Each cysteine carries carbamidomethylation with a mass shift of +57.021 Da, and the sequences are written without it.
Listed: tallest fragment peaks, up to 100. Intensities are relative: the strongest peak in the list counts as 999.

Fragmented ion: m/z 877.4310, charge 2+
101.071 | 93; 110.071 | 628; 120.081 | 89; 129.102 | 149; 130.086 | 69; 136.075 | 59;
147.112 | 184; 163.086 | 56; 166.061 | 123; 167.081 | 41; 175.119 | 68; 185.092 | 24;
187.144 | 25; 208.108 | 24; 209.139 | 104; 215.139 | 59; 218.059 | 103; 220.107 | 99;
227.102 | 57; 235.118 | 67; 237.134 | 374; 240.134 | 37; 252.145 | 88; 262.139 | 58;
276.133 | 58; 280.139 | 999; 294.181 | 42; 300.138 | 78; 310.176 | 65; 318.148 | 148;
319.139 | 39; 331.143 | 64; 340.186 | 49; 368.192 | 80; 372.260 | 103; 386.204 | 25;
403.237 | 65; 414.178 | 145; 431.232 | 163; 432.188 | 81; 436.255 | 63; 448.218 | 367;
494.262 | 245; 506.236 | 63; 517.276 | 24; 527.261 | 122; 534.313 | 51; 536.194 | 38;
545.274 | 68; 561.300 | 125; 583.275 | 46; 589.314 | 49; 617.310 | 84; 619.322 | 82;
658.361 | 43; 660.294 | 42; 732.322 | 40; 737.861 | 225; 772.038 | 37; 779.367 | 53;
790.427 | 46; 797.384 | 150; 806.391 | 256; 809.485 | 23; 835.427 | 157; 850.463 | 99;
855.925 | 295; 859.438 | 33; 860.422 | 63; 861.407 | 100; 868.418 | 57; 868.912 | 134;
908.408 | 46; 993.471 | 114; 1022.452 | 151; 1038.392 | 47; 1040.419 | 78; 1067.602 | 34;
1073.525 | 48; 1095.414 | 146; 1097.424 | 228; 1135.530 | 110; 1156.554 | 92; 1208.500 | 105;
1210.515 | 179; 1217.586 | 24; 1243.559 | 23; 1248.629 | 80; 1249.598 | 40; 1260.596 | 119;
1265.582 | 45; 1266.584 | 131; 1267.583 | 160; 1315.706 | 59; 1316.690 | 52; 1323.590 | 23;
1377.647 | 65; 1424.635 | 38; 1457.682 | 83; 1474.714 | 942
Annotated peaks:
110.071 → imm(H)
129.102 → y1-H2O
130.086 → y1-NH3
136.075 → imm(Y)
147.112 → y1
167.081 → PS-H2O internal
185.092 → PS internal
227.102 → PE internal
235.118 → HP internal
252.145 → a2
280.139 → b2
310.176 → y2
340.186 → PEI internal
494.262 → y4
506.236 → b4
545.274 → b9 2+
619.322 → b5
737.861 → y13 2+
779.367 → y7
797.384 → y14-H2O 2+
806.391 → y14 2+
868.418 → prec-H2O 2+
868.912 → prec-NH3 2+
908.408 → y8
1022.452 → y9
1135.530 → y10
1243.559 → b11-NH3
1248.629 → y11
1260.596 → b11
1457.682 → y13-NH3
1474.714 → y13
Putative peptide: (+43.01)-VHPEIINENGNPSYK, probability 99%
PTMs: carbamylation on the N-terminus
Chemical formula: C76H116N22O26
Precursor error: +2.5 ppm
Bonds covered: 11 of 14
From protein: Thioredoxin domain-containing protein 12 (TXNDC12, O95881)
Precursor neutral mass: 1752.847 Da

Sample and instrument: The origin of the sample is Homo sapiens. Conditions of this sample: material: primary fallopian tube epithelial cells. Cleavage enzyme: trypsin. Ions fragmented via HCD.